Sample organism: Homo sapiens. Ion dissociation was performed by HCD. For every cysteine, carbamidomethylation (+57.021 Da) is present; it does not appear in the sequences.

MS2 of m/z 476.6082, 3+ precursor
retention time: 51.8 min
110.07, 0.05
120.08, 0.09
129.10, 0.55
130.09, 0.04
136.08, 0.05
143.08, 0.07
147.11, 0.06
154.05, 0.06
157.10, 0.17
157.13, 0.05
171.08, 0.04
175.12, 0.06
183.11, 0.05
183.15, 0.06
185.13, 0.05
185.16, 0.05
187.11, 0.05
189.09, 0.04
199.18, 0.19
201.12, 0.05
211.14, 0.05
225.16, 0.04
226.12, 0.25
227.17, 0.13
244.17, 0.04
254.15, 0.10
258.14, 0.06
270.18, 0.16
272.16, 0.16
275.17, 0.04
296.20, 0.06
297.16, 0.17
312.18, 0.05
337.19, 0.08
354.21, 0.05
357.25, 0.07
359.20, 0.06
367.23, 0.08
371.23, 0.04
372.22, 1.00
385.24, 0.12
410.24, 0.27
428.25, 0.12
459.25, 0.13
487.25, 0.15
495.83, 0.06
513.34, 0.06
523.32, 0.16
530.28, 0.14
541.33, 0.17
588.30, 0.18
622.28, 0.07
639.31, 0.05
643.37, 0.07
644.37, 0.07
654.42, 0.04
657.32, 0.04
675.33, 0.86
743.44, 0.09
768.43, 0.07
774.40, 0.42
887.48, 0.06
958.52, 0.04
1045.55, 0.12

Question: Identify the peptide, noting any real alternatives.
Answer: {"GVILSAIVSTDPQK": 0.99}

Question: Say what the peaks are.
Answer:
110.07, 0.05 [unassigned]
120.08, 0.09 [unassigned]
129.10, 0.55 [a_2]
130.09, 0.04 [y_1-NH3]
136.08, 0.05 [unassigned]
143.08, 0.07 [unassigned]
147.11, 0.06 [y_1]
154.05, 0.06 [unassigned]
157.10, 0.17 [b_2]
157.13, 0.05 [int. AI-CO]
171.08, 0.04 [int. ST-H2O]
175.12, 0.06 [unassigned]
183.11, 0.05 [int. LS-H2O]
183.15, 0.06 [unassigned]
185.13, 0.05 [int. AI]
185.16, 0.05 [unassigned]
187.11, 0.05 [int. VS]
189.09, 0.04 [int. ST]
199.18, 0.19 [int. IL-CO]
201.12, 0.05 [int. LS]
211.14, 0.05 [unassigned]
225.16, 0.04 [unassigned]
226.12, 0.25 [int. PQ]
227.17, 0.13 [int. IL]
244.17, 0.04 [unassigned]
254.15, 0.10 [int. LSA-H2O]
258.14, 0.06 [y_2-NH3]
270.18, 0.16 [b_3]
272.16, 0.16 [int. LSA]
275.17, 0.04 [y_2]
296.20, 0.06 [unassigned]
297.16, 0.17 [unassigned]
312.18, 0.05 [unassigned]
337.19, 0.08 [unassigned]
354.21, 0.05 [y_3-H2O]
357.25, 0.07 [unassigned]
359.20, 0.06 [unassigned]
367.23, 0.08 [unassigned]
371.23, 0.04 [int. SAIV]
372.22, 1.00 [y_3]
385.24, 0.12 [int. ILSA]
410.24, 0.27 [unassigned]
428.25, 0.12 [unassigned]
459.25, 0.13 [unassigned]
487.25, 0.15 [y_4]
495.83, 0.06 [unassigned]
513.34, 0.06 [a_6]
523.32, 0.16 [b_6-H2O]
530.28, 0.14 [unassigned]
541.33, 0.17 [b_6]
588.30, 0.18 [y_5]
622.28, 0.07 [unassigned]
639.31, 0.05 [unassigned]
643.37, 0.07 [unassigned]
644.37, 0.07 [unassigned]
654.42, 0.04 [b_7]
657.32, 0.04 [y_6-H2O]
675.33, 0.86 [y_6]
743.44, 0.09 [unassigned]
768.43, 0.07 [unassigned]
774.40, 0.42 [y_7]
887.48, 0.06 [y_8]
958.52, 0.04 [y_9]
1045.55, 0.12 [y_10]

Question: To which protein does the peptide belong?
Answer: Beta,beta-carotene 15,15'-dioxygenase (BCO1, Q9HAY6), residues 472 to 485.

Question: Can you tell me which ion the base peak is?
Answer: The peak at m/z 372.22 is y_3: the last 3 residues (PQK), charge 1+.

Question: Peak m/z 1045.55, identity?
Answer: The peak at m/z 1045.55 belongs to y_10, i.e. the last 10 residues (SAIVSTDPQK), charge 1+.